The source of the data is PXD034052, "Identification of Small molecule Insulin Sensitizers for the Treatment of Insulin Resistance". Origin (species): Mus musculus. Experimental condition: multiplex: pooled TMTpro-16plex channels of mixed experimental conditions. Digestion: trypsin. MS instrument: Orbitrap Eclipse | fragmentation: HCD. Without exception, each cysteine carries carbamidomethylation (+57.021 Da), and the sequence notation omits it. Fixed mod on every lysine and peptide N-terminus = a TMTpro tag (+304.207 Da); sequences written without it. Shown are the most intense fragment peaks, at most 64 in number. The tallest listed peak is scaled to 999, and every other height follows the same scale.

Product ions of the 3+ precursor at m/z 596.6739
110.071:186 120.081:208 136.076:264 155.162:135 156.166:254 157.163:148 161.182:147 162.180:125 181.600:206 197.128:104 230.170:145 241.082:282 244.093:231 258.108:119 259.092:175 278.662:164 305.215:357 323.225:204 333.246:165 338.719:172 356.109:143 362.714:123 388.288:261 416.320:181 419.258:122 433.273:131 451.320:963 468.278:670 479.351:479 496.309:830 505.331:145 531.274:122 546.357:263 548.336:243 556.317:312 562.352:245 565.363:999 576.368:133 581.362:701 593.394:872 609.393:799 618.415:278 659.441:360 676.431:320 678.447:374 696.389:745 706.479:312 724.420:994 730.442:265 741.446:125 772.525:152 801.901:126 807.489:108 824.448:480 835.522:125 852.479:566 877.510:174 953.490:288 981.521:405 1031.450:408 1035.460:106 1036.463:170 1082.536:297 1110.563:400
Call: SLISM[+15.9949]EEINK 99%
Chemical formula: C65[13C]14H136N14[15N]4O25S; Precursor mass error: +0.2 ppm; Bonds covered: 7 of 9; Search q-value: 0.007; Protein: Translin-associated protein X (Tsnax, Q9QZE7); Species: Mus musculus; Residues the ladder does not order: S1-L2, S4-M5
Marked peaks: [(305.215, "intact tag"), (451.320, "y1"), (505.331, "b2"), (548.336, "y2-NH3"), (565.363, "y2"), (618.415, "b3"), (678.447, "y3"), (807.489, "y4"), (852.479, "b5"), (981.521, "b6"), (1110.563, "b7")]